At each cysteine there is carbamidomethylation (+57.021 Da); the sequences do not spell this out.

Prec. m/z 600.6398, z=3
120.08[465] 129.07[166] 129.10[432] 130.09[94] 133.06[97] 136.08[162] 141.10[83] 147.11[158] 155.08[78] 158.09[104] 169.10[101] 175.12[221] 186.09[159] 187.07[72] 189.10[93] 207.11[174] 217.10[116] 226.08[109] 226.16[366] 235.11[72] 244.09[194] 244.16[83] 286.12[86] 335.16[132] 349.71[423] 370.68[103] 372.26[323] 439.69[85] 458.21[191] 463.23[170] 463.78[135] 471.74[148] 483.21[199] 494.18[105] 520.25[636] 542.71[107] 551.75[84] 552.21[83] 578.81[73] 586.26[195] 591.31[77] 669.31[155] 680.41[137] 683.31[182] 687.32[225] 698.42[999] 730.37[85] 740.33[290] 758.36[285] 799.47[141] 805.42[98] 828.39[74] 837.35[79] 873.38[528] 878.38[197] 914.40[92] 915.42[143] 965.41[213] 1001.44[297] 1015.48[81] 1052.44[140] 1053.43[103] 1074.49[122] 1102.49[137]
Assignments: [(147.11, "y1"), (372.26, "y3"), (698.42, "y7"), (349.71, "y7(2+)"), (799.47, "y8"), (458.21, "b3"), (687.32, "b5"), (758.36, "b6"), (873.38, "b7"), (1001.44, "b8"), (1102.49, "b9"), (551.75, "b9(2+)"), (129.10, "y1-H2O"), (130.09, "y1-NH3"), (680.41, "y7-H2O"), (669.31, "b5-H2O"), (335.16, "b5-H2O(2+)"), (370.68, "b6-H2O(2+)"), (730.37, "a6"), (1074.49, "a9")]
Proposed sequence: RWDQTADQTPGATPKK
Confidence in the match: 0.99
Mods: none; Molecular formula: C77H122N24O26; Theoretical neutral mass: 1798.8962 Da; Intensity explained: 43%; Organism: Homo sapiens; Precursor neutral mass: 1798.898 Da; Residues whose order the peaks leave open: R1-D3, Q4-T5, P10-T13, P14-K15

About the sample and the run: Source organism: Homo sapiens. The proteins underwent trypsin digestion. Fragment spectra were generated by HCD and measured on Orbitrap Exploris 480.